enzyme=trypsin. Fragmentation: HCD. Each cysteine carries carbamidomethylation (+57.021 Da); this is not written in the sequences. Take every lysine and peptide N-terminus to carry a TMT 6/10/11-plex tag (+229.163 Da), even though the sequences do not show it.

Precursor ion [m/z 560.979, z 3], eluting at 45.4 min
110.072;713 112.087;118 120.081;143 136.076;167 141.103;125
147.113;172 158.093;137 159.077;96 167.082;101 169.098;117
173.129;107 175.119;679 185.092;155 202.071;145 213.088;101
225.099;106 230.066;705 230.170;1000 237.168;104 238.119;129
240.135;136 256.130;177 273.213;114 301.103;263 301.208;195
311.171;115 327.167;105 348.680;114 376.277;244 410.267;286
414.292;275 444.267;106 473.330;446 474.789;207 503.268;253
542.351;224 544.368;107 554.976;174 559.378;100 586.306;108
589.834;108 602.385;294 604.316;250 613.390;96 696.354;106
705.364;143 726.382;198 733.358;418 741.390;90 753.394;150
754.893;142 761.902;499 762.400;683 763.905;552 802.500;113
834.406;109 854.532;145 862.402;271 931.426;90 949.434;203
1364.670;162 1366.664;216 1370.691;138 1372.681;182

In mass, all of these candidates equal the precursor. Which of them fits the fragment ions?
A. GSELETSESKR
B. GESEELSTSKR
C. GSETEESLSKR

Candidate C.

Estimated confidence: 0.99
Identified fragments: 112.087 Imm-R-NH3; 158.093 y1-NH3; 175.119 y1; 230.170 intact tag; 410.267 y5²⁺; 474.789 y6²⁺; 503.268 b3; 554.976 p-H2O³⁺; 586.306 b4-H2O; 589.834 y8²⁺; 602.385 y3-NH3; 604.316 b4; 705.364 a5; 733.358 b5; 802.500 y5-NH3; 834.406 a6; 862.402 b6; 931.426 b7-H2O; 949.434 b7